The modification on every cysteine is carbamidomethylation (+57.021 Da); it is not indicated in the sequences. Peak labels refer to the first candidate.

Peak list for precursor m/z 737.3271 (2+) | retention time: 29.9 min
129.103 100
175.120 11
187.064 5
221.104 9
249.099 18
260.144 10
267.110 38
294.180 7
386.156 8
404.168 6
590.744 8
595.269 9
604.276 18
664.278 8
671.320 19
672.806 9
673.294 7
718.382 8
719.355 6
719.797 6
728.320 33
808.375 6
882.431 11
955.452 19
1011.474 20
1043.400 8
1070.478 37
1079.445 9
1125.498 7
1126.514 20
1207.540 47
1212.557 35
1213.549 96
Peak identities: no assignments
Peptide call: unassigned

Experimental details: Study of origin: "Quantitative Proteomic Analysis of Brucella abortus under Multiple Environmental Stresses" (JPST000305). The sample was taken from Brucella abortus. Sample details: strain: 104-M; material: cells. The protein sample was treated with trypsin for digestion. Run on Q Exactive.